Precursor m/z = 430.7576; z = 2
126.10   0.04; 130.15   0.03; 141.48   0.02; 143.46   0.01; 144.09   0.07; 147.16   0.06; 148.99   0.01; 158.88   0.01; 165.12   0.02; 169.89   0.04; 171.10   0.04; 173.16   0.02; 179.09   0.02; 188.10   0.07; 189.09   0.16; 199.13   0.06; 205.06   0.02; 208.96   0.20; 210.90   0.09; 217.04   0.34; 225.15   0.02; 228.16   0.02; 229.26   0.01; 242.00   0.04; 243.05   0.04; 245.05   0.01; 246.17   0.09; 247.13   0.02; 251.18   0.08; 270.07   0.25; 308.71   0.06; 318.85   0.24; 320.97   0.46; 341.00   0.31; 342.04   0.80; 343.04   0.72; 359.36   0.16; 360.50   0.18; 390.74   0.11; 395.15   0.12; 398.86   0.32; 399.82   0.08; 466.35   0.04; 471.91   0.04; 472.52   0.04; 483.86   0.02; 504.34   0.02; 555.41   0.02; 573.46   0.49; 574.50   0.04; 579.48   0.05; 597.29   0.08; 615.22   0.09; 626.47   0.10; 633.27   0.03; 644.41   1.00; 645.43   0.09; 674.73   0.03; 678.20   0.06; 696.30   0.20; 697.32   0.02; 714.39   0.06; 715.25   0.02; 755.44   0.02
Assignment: DTATLLVK
ID confidence: 0.99
Formula: C38H69N9O13
Monoisotopic mass: 859.5015 Da
Precursor error: -1.0 ppm
Share of listed intensity explained: 42%
Bonds covered: 6 of 7
Residues whose order the peaks leave open: D1-T2
Explained peaks:
130.15,y1-NH3
147.16,y1
189.09,a2
199.13,b2-H2O
217.04,b2
246.17,y2
270.07,b3-H2O
359.36,y3
472.52,y4
555.41,y5-H2O
573.46,y5
574.50,y5 iso1
597.29,b6-H2O
615.22,b6
626.47,y6-H2O
644.41,y6
645.43,y6 iso1
696.30,b7-H2O
697.32,b7-H2O iso1
714.39,b7
715.25,b7 iso1

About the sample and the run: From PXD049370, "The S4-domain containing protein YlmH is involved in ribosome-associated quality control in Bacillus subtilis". Sampled organism(s): Bacillus subtilis subsp. subtilis str. 168. Experimental condition: strain: 168; material: cells; medium: LB; extract: anti-FLAG affinity pull-down, in-gel tryptic digest. The protease used was trypsin. Instrument: Q Exactive Plus. Low-resolution MS/MS; allow 0.5 m/z on fragment masses.